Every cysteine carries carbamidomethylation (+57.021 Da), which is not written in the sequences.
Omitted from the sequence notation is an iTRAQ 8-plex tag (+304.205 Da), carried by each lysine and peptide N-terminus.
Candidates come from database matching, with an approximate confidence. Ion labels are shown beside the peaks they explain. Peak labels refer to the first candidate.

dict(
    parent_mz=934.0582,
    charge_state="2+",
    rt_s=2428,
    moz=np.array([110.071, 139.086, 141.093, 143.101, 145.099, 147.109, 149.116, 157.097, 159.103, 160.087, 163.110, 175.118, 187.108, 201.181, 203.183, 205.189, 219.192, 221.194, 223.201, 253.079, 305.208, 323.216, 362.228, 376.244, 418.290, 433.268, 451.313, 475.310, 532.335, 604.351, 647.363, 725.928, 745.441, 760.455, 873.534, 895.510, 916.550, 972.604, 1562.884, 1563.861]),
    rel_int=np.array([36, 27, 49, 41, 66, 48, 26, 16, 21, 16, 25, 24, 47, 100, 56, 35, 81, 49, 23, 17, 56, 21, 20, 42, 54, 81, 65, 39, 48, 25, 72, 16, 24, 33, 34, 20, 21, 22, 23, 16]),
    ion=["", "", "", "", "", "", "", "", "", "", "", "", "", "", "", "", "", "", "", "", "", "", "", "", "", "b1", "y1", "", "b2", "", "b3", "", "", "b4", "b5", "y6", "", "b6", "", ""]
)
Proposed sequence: QVDILVTATGNK (99%)
Error: -0.9 ppm
Intensity explained: 24%
Cleavages seen: 7 of 11
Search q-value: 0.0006
Protein: Adenosylhomocysteinase (C7M84_010894, A0A423T3K1)

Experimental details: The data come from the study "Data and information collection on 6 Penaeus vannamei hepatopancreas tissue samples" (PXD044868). The analysed material came from Penaeus vannamei. Sample conditions: material: hepatopancreas; treatment: white spot syndrome virus infection; time: 12 h post infection. Digestion protease: trypsin. The mass spectrometer used for acquisition was Q Exactive HF.